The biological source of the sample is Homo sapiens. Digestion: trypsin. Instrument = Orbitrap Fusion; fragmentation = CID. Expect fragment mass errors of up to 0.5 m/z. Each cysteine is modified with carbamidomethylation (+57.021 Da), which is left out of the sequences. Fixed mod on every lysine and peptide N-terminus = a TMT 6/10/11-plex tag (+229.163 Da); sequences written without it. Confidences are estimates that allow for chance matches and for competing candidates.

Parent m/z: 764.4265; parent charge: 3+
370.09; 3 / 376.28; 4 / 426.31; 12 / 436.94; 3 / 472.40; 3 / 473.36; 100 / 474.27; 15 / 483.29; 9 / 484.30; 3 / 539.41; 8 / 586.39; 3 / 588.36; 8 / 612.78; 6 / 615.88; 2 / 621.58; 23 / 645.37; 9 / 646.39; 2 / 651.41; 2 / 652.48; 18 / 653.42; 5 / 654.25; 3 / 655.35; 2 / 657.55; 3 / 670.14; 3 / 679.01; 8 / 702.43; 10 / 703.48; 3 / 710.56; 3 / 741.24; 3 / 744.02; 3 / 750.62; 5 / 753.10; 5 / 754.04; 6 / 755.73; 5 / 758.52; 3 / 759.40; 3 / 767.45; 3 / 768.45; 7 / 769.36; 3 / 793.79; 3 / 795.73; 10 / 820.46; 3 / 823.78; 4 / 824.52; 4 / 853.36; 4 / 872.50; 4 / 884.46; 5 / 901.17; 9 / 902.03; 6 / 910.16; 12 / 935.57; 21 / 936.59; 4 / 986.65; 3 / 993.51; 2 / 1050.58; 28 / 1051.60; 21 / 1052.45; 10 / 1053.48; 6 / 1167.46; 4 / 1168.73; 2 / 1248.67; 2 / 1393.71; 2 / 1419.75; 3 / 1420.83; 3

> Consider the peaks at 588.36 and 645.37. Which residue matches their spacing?
Delta = 57.01; match: glycine (G) (residue mass 57.02).

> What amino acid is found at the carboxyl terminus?
Lysine, K.

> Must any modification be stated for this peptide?
No modifications to list.

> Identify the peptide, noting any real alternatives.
{"PVILDPADPTGNLGGGDPK": "99%"}

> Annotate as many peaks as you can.
y(1) = 376.28 | b(2) = 426.31 | y(2) = 473.36 | y(2) 13C = 474.27 | b(3) = 539.41 | y(3) = 588.36 | b(10)-H2O^2 = 615.88 | y(11)^2 = 621.58 | y(4) = 645.37 | y(4) 13C = 646.39 | b(4) = 652.48 | y(12)^2 = 679.01 | y(5) = 702.43 | y(5) 13C = 703.48 | b(12)^2 = 710.56 | y(6) = 759.40 | b(5) = 767.45 | b(14)^2 = 795.73 | y(15)^2 = 820.46 | y(7) = 872.50 | b(17)-H2O^2 = 901.17 | b(17)^2 = 910.16 | b(7) = 935.57 | b(7) 13C = 936.59 | y(8) = 986.65 | b(8) = 1050.58 | b(8) 13C = 1051.60 | b(10) = 1248.67 | b(12) = 1419.75 | b(12) 13C = 1420.83

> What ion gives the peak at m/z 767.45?
m/z 767.45 corresponds to b(5), i.e. the first 5 residues (PVILD), charge 1+.

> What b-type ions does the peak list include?
b2, b3, b4, b5, b7, b8, b10, b12, b14 and b17.

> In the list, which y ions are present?
y1, y2, y3, y4, y5, y6, y7, y8, y11, y12 and y15.